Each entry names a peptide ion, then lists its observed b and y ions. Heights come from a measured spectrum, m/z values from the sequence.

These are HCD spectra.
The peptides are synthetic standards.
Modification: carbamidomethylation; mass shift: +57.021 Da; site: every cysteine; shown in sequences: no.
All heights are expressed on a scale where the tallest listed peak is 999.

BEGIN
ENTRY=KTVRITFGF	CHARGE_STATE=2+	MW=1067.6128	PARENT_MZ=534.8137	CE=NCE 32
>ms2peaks
166.0863 : 519 (y1)
223.1077 : 400 (y2)
230.1499 : 30 (b2)
350.2292 : 50 (b6++)
370.1761 : 70 (y3)
423.7634 : 70 (b7++)
452.2742 : 100 (b8++)
471.2238 : 20 (y4)
485.3195 : 80 (b4)
598.4035 : 50 (b5)
699.4512 : 150 (b6)
740.4090 : 110 (y6)
839.4774 : 460 (y7)
846.5196 : 210 (b7)
903.5411 : 300 (b8)
940.5251 : 999 (y8)
END

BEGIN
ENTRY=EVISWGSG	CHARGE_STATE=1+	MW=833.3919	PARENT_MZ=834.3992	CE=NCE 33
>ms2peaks
163.0713 : 90 (y2)
220.0928 : 90 (y3)
229.1183 : 999 (b2)
342.2024 : 300 (b3)
406.1721 : 360 (y4)
429.2344 : 250 (b4)
493.2041 : 140 (y5)
606.2882 : 60 (y6)
END

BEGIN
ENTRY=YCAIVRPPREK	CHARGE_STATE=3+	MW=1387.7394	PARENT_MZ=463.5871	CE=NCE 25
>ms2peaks
324.1013 : 120 (b2)
395.1384 : 20 (b3)
441.2694 : 50 (y7++)
497.8115 : 120 (y8++)
533.3300 : 999 (y9++)
613.3453 : 529 (y10++)
626.3621 : 20 (y5)
END

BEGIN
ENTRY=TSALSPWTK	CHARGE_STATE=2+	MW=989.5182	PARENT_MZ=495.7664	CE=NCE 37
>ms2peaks
147.1128 : 90 (y1)
189.0870 : 340 (b2)
248.1605 : 330 (y2)
260.1241 : 130 (b3)
266.1499 : 20 (y4++)
434.2398 : 230 (y3)
531.2925 : 999 (y4)
618.3246 : 559 (y5)
731.4086 : 270 (y6)
802.4457 : 370 (y7)
889.4778 : 140 (y8)
END

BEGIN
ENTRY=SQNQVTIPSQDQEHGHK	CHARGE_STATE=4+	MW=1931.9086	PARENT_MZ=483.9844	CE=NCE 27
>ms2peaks
147.1128 : 30 (y1)
216.0979 : 50 (b2)
341.1932 : 20 (y3)
388.1794 : 260 (y10+++)
458.1994 : 110 (b4)
478.2521 : 70 (y4)
489.7230 : 60 (y8++)
533.2390 : 120 (y9++)
557.2678 : 50 (b5)
581.7654 : 999 (y10++)
638.3074 : 50 (y11++)
658.3155 : 110 (b6)
735.3533 : 40 (y6)
850.3802 : 30 (y7)
978.4388 : 30 (y8)
1065.4708 : 30 (y9)
END

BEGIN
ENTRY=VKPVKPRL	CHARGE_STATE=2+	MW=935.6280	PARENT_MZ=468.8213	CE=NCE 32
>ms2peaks
132.1019 : 30 (y1)
228.1707 : 70 (b2)
325.2234 : 10 (b3)
355.2396 : 589 (y6++)
385.2558 : 90 (y3)
419.2871 : 80 (y7++)
513.3508 : 170 (y4)
612.4191 : 120 (y5)
709.4719 : 999 (y6)
END

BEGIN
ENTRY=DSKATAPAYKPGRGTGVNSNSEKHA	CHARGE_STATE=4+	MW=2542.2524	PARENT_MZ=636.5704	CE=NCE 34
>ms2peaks
203.0663 : 20 (b2)
227.1139 : 652 (y2)
331.1612 : 41 (b3)
336.1716 : 41 (b7++)
355.2088 : 102 (y3)
386.6828 : 20 (y7++)
402.1983 : 122 (b4)
443.7043 : 41 (y8++)
503.2460 : 41 (b5)
504.2501 : 143 (y15+++)
546.9484 : 41 (y16+++)
553.2934 : 20 (b17+++)
571.2834 : 82 (y5)
574.2831 : 204 (b6)
601.3029 : 82 (y17+++)
624.9819 : 20 (y18+++)
657.3328 : 489 (y19+++)
658.3327 : 102 (b20+++)
681.0118 : 122 (y20+++)
685.3264 : 41 (y6)
687.3434 : 41 (b21+++)
707.3451 : 41 (y14++)
714.6944 : 163 (y21+++)
730.3575 : 41 (b22+++)
738.3734 : 428 (y22+++)
742.3730 : 122 (b8)
755.8715 : 999 (y15++)
772.3584 : 82 (y7)
773.0559 : 61 (b23+++)
781.0718 : 41 (y23+++)
819.9189 : 143 (y16++)
886.4013 : 61 (y8)
901.4506 : 102 (y17++)
905.4363 : 102 (b9)
929.9739 : 20 (b19++)
936.9692 : 41 (y18++)
985.4955 : 143 (y19++)
1095.0327 : 41 (b22++)
END

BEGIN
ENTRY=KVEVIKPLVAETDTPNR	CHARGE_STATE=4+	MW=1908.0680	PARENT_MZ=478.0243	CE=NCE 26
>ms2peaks
175.1190 : 70 (y1)
193.6110 : 230 (y3++)
228.1707 : 50 (b2)
244.1348 : 90 (y4++)
289.1619 : 80 (y2)
352.1721 : 30 (y6++)
357.2133 : 40 (b3)
386.2146 : 999 (y3)
454.3024 : 40 (b8++)
456.2816 : 80 (b4)
487.2623 : 320 (y4)
503.8366 : 140 (b9++)
508.6275 : 20 (b14+++)
539.3552 : 170 (b10++)
569.3657 : 390 (b5)
602.2892 : 280 (y5)
603.8765 : 150 (b11++)
654.4003 : 50 (b12++)
697.4607 : 70 (b6)
703.3369 : 90 (y6)
711.9138 : 500 (b13++)
727.4041 : 20 (y13++)
832.3795 : 30 (y7)
841.4596 : 20 (y15++)
1006.6660 : 30 (b9)
END

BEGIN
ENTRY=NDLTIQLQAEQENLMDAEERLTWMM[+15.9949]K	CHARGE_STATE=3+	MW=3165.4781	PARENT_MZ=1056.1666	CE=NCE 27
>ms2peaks
147.1128 : 87 (y1)
230.0771 : 883 (b2)
294.1482 : 145 (y2)
343.1612 : 927 (b3)
425.1887 : 159 (y3)
444.2089 : 825 (b4)
557.2930 : 130 (b5)
611.2680 : 159 (y4)
685.3515 : 159 (b6)
712.3157 : 116 (y5)
798.4356 : 188 (b7)
892.4124 : 145 (y14++)
956.9337 : 145 (y15++)
1020.9630 : 116 (y16++)
1085.4843 : 376 (y17++)
1121.0028 : 724 (y18++)
1185.0321 : 782 (y19++)
1239.5861 : 145 (y9)
1241.5742 : 825 (y20++)
1305.6035 : 999 (y21++)
1310.6232 : 275 (y10)
1362.1455 : 507 (y22++)
1412.6693 : 333 (y23++)
1425.6501 : 101 (y11)
1469.2114 : 72 (y24++)
1556.6906 : 87 (y12)
END

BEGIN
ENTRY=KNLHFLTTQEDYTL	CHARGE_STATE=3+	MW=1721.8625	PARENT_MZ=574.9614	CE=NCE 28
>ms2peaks
132.1019 : 480 (y1)
233.1496 : 500 (y2)
320.6819 : 60 (b5++)
356.2292 : 30 (b3)
377.2239 : 70 (b6++)
427.7478 : 40 (b7++)
478.2716 : 30 (b8++)
493.2881 : 120 (b4)
542.3009 : 130 (b9++)
606.8222 : 140 (b10++)
640.3566 : 80 (b5)
664.3357 : 999 (b11++)
745.8674 : 340 (b12++)
753.4406 : 90 (b6)
796.3912 : 190 (b13++)
854.4883 : 60 (b7)
955.5359 : 30 (b8)
1083.5946 : 20 (b9)
1327.6641 : 40 (b11)
END

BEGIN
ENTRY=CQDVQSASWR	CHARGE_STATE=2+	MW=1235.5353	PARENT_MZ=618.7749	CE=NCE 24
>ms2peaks
175.1190 : 150 (y1)
289.0965 : 490 (b2)
361.1983 : 110 (y2)
404.1234 : 529 (b3)
448.2303 : 310 (y3)
503.1919 : 370 (b4)
519.2674 : 190 (y4)
538.7596 : 20 (y9++)
606.2994 : 629 (y5)
631.2504 : 130 (b5)
718.2825 : 20 (b6)
734.3580 : 859 (y6)
833.4265 : 320 (y7)
948.4534 : 999 (y8)
1076.5120 : 60 (y9)
END

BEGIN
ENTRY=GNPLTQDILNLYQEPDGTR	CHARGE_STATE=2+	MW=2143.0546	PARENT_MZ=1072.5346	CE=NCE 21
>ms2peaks
175.1190 : 76 (y1)
269.1244 : 89 (b3)
276.1666 : 13 (y2)
333.1881 : 139 (y3)
382.2085 : 139 (b4)
448.2150 : 38 (y4)
483.2562 : 164 (b5)
545.2678 : 986 (y5)
611.3148 : 89 (b6)
674.3104 : 531 (y6)
726.3417 : 101 (b7)
802.3690 : 455 (y7)
839.4258 : 266 (b8)
881.9340 : 38 (y15++)
952.5098 : 303 (b9)
965.4323 : 683 (y8)
987.0024 : 999 (y17++)
1066.5527 : 114 (b10)
1078.5164 : 253 (y9)
1179.6368 : 329 (b11)
1192.5593 : 582 (y10)
1305.6433 : 379 (y11)
1342.7002 : 139 (b12)
1418.7274 : 101 (y12)
1470.7587 : 139 (b13)
1533.7544 : 177 (y13)
1599.8013 : 240 (b14)
1661.8130 : 114 (y14)
1762.8606 : 139 (y15)
1811.8810 : 25 (b16)
END

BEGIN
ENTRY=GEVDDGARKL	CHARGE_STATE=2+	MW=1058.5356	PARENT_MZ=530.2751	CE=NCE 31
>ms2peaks
132.1019 : 90 (y1)
187.0713 : 539 (b2)
260.1969 : 20 (y2)
272.6819 : 30 (y5++)
286.1397 : 80 (b3)
330.1954 : 80 (y6++)
387.7089 : 130 (y7++)
401.1667 : 20 (b4)
416.2980 : 40 (y3)
437.2431 : 400 (y8++)
464.7278 : 20 (b9++)
487.3351 : 50 (y4)
501.7644 : 60 (y9++)
516.1936 : 20 (b5)
544.3566 : 440 (y5)
659.3835 : 440 (y6)
774.4105 : 999 (y7)
800.3533 : 70 (b8)
873.4789 : 430 (y8)
928.4483 : 20 (b9)
END

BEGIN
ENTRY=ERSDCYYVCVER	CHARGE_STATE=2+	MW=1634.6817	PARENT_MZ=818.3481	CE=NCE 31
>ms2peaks
175.1190 : 799 (y1)
286.1510 : 210 (b2)
304.1616 : 130 (y2)
373.1830 : 60 (b3)
403.2299 : 90 (y3)
487.6873 : 60 (b7++)
488.2100 : 999 (b4)
537.2215 : 60 (b8++)
563.2606 : 340 (y4)
648.2406 : 70 (b5)
662.3290 : 260 (y5)
666.7710 : 20 (b10++)
753.8268 : 909 (y11++)
811.3040 : 170 (b6)
825.3923 : 360 (y6)
974.3672 : 170 (b7)
988.4557 : 210 (y7)
1073.4357 : 220 (b8)
1148.4863 : 719 (y8)
1233.4663 : 100 (b9)
1263.5133 : 120 (y9)
1350.5453 : 330 (y10)
1461.5773 : 270 (b11)
END